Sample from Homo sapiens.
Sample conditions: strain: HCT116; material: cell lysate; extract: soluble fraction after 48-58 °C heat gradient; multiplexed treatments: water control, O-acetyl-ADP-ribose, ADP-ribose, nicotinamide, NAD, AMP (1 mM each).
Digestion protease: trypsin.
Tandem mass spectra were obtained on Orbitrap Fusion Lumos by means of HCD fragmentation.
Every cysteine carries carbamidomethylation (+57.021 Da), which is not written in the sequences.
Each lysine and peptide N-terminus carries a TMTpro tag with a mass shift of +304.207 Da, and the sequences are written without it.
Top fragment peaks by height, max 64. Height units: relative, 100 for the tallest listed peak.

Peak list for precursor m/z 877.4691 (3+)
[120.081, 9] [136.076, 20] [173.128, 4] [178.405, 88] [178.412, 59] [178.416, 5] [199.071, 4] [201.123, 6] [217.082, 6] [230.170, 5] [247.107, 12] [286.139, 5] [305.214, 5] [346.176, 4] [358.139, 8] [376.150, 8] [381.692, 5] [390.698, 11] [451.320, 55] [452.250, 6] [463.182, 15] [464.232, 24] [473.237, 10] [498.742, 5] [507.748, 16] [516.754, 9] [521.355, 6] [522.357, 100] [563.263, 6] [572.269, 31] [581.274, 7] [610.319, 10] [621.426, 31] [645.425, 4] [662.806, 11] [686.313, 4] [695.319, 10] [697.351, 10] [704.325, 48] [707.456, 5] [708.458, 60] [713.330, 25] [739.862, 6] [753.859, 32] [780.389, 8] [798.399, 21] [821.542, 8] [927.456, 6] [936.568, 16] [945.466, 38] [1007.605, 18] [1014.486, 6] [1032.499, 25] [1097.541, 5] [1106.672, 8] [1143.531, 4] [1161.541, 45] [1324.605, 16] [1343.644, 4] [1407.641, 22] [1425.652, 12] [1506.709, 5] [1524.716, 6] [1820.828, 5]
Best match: M(ox)GTSTFSEYTVVADISVAK
Assignment confidence: 0.99
Not ruled out: none found
Modified residues: oxidation on M1
Chemical formula: C104[13C]14H190N22[15N]4O38S
Calculated monoisotopic mass: 2629.3806 Da
Share of listed intensity explained: 55%
Bonds covered: 17 of 18
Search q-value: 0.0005
Source protein: Alcohol dehydrogenase class-3 (ADH5, P11766)
Location: 141-159
Assignments: 451.32 y1, 522.36 y2, 621.43 y3, 708.46 y4, 821.54 y5, 936.57 y6, 1007.61 y7, 1106.67 y8, 452.25 b1, 610.32 b3, 697.35 b4, 798.40 b5, 945.47 b6, 1032.50 b7, 1161.54 b8, 1324.61 b9, 1425.65 b10, 1524.72 b11, 780.39 b5-H2O, 927.46 b6-H2O, 1014.49 b7-H2O, 1097.54 b8-CH4SO, 1143.53 b8-H2O, 1407.64 b10-H2O, 1506.71 b11-H2O, 173.13 int TV-CO, 199.07 int SE-H2O, 201.12 int TV, 217.08 int SE, 286.14 int VAD, 120.08 F immonium, 136.08 Y immonium, 305.21 cleaved tag